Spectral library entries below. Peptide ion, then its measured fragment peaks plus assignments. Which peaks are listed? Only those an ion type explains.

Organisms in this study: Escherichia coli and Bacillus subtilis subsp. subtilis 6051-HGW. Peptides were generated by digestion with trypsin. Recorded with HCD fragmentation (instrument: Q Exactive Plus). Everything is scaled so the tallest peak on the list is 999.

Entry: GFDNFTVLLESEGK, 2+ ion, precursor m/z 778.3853
(120.081, 628) imm(F)
(129.102, 62) y1-H2O
(177.102, 621) a2
(202.083, 31) DN-CO internal
(204.134, 206) y2
(205.097, 164) b2
(230.077, 145) DN internal
(234.124, 32) NF-CO internal
(262.117, 58) NF internal
(263.103, 33) FD internal
(315.167, 107) y3-H2O
(320.125, 127) b3
(333.176, 43) y3
(377.148, 37) FDN internal
(416.158, 39) b4-H2O
(417.140, 158) b4-NH3
(420.209, 349) y4
(434.170, 58) b4
(531.244, 64) y5-H2O
(549.252, 299) y5
(553.239, 35) a5
(563.221, 35) b5-H2O
(564.211, 59) b5-NH3
(581.238, 173) b5
(662.337, 438) y6
(665.264, 54) b6-NH3
(775.419, 744) y7
(874.487, 465) y8
(957.531, 32) y9-H2O
(975.533, 999) y9
(1122.608, 338) y10
(1236.647, 66) y11
(1351.679, 137) y12
Confidence in the match: 99%

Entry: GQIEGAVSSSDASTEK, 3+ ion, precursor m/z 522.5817
(84.045, 160) imm(E-H2O)
(84.081, 166) imm(K-NH3)
(86.097, 637) imm(L/I)
(102.055, 152) imm(E)
(129.066, 514) GA internal
(129.102, 212) y1-H2O
(147.077, 193) SS-CO internal
(147.113, 101) y1
(157.061, 104) SS-H2O internal
(169.061, 681) b2-NH3
(175.071, 167) SS internal
(186.088, 999) b2
(243.136, 139) IE internal
(258.108, 132) EGA internal
(300.156, 141) IEG internal
(371.192, 103) QIE internal
(377.205, 314) y3
(411.188, 138) b4-NH3
(464.237, 190) y4
(535.274, 663) y5
(556.273, 365) b6
(650.295, 199) y6
(737.325, 356) y7
(911.387, 435) y9
Confidence in the match: 99%

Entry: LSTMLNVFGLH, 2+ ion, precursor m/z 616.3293
(86.097, 999) imm(L/I)
(104.053, 174) imm(M)
(110.072, 268) imm(H)
(156.077, 910) y1
(173.129, 310) a2
(183.113, 120) b2-H2O
(201.124, 257) b2
(205.101, 274) TM-CO internal
(215.086, 87) TM-H2O internal
(228.134, 74) LN internal
(233.096, 172) TM internal
(269.161, 146) y2
(284.161, 541) b3-H2O
(302.171, 120) b3
(326.182, 455) y3
(415.203, 112) b4-H2O
(418.207, 85) NVFG internal
(433.211, 72) b4
(473.250, 579) y4
(507.265, 152) y9-H2O 2+
(572.318, 196) y5
(669.336, 66) y6-NH3
(686.362, 573) y6
(799.446, 684) y7
(930.488, 222) y8
(1031.537, 206) y9
(1118.564, 136) y10
Confidence in the match: 99%